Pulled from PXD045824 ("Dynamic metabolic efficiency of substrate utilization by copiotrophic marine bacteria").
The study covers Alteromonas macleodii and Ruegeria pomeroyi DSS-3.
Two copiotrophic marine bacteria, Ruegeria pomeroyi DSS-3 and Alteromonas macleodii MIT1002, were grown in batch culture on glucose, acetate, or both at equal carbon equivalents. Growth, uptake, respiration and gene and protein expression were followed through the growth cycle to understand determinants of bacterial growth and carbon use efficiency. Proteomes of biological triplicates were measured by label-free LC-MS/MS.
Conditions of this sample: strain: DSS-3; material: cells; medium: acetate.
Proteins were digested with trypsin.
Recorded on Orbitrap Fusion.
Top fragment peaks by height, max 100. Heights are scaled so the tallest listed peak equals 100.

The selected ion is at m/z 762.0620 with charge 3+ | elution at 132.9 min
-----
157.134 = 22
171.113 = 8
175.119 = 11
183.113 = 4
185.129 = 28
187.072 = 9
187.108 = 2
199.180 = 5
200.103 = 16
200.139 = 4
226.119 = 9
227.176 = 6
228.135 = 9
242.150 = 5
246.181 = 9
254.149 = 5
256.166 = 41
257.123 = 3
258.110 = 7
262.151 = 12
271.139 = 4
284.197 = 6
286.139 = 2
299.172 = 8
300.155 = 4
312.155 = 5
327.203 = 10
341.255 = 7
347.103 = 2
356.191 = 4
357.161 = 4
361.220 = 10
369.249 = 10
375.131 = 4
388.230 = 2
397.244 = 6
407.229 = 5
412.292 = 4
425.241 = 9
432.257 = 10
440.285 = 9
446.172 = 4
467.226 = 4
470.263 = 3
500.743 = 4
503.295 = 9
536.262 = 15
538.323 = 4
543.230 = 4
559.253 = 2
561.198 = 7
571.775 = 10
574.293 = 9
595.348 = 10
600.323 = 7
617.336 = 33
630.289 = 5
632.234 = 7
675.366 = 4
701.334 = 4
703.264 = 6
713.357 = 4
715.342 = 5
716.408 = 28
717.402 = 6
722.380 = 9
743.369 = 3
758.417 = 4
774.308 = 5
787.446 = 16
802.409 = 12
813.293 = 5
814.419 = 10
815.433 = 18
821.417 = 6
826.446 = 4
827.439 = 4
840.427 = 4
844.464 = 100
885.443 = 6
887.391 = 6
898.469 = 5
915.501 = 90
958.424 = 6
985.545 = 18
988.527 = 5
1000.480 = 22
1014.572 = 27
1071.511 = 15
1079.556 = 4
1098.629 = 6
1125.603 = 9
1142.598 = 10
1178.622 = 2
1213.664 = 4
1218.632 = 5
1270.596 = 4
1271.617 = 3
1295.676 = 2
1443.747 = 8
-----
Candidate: ALALAC(+57.02)DVADAAQVAGAVNAAVSR (confident)
Elemental formula: C95H162N30O33S | Explained intensity: 66% | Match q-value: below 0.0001 | Order not shown by the fragments: A1-L2, A12-Q13
Fragment ions: 157.134 a2 | 171.113 internal VA | 175.119 y1 | 185.129 b2 | 187.072 internal AD | 187.108 internal VS | 200.103 internal AQ | 200.139 internal QV-CO | 228.135 internal QV | 242.150 internal AAV | 256.166 b3 | 257.123 internal NAA | 258.110 internal ADA | 262.151 y2 | 271.139 internal AAQ | 286.139 internal DVA | 299.172 internal AQV | 341.255 a4 | 347.103 internal AC(+57.02)D | 356.191 internal QVAG | 361.220 y3 | 369.249 b4 | 375.131 internal C(+57.02)DV | 412.292 a5 | 432.257 y4 | 440.285 b5 | 446.172 internal AC(+57.02)DV | 503.295 y5 | 600.323 b6 | 617.336 y6 | 715.342 b7 | 716.408 y7 | 787.446 y8 | 814.419 b8 | 826.446 y9-H2O | 827.439 y9-NH3 | 844.464 y9 | 885.443 b9 | 898.469 y10-NH3 | 915.501 y10 | 1000.480 b10 | 1014.572 y11 | 1071.511 b11 | 1125.603 y12-NH3 | 1213.664 y13 | 1270.596 b13